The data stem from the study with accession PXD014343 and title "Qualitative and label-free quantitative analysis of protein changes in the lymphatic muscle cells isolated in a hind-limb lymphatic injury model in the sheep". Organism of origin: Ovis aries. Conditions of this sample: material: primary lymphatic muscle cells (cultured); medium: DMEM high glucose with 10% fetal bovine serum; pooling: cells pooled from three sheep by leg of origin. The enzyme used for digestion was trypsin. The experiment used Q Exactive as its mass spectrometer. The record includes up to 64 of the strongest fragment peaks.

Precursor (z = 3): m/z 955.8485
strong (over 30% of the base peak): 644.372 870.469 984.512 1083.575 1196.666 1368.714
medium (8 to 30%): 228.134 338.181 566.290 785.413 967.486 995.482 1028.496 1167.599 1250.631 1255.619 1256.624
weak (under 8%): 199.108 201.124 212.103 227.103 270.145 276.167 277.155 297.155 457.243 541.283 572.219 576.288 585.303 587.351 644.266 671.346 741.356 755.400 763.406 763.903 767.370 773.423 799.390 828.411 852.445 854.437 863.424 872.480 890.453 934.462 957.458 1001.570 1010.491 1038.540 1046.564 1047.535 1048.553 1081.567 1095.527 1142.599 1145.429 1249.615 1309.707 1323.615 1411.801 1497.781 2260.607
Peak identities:
  276.167 y2
  587.351 y5
  644.372 y6
  773.423 y7
  870.469 y8
  984.512 y9
  1083.575 y10
  1196.666 y11
  201.124 b2
  799.390 b8
  1028.496 b10
  1255.619 b12
  1368.714 b13
  755.400 y7-H2O
  967.486 y9-NH3
  270.145 b3-H2O
  566.290 b6-H2O
  1010.491 b10-H2O
  199.108 internal PT
  212.103 internal NP
  227.103 internal PE
  228.134 internal LN
  297.155 internal PAQ
  457.243 internal TQLN
  1256.624 b12+i
Peptide: LSSPAQSQTQLNLSTLLVNPEGPTLTR
Est. probability: 99%
Close rivals: nothing close
Calculated monoisotopic mass: 2864.5244 Da
Precursor error: -0.2 ppm
Share of listed intensity explained: 71%
Observed mass: 2864.524 Da